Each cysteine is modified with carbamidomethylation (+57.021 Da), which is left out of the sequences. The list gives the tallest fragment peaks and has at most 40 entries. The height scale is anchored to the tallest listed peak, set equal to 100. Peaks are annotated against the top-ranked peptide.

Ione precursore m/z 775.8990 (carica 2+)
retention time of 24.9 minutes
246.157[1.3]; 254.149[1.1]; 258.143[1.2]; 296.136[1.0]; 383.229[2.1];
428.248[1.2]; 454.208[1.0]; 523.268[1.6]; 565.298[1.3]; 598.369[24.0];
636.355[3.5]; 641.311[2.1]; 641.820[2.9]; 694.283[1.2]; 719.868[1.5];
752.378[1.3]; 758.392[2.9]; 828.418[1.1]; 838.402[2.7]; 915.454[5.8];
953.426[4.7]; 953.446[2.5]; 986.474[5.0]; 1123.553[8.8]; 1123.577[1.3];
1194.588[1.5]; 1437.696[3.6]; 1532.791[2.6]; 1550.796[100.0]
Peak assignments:
* 246.157 = y2 +AR
* 598.369 = y6
* 828.418 = y8 +DD
* 915.454 = y9 +S
* 986.474 = y10 +A
* 1123.553 = y11 +H
* 1194.588 = y12 +A
* 641.311 = y13^2+ +S
* 1437.696 = y15 +GV
* 428.248 = b5
* 636.355 = b7 +HA
* 838.402 = b9 +SD
* 953.426 = b10 +D
* 1550.796 = prec
* 254.149 = internal PVG
* 258.143 = internal VSA
* 296.136 = internal SAH
Best match: IGVSAHASDDPVGVAR
Estimated confidence: 0.99
Mods: none; Chemical formula: C65H107N21O23; Calculated monoisotopic mass: 1549.7849 Da; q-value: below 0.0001; Protein match: Bifunctional regulator KidO (kidO, A0A0H3CDS3); Position in protein: 139-154; Species: Caulobacter vibrioides; Precursor neutral mass: 1549.783 Da

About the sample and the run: The biological source of the sample is Caulobacter vibrioides NA1000. The sample: strain: NA1000; material: whole cells. The protease here was trypsin. Tandem mass spectra were obtained on timsTOF Pro.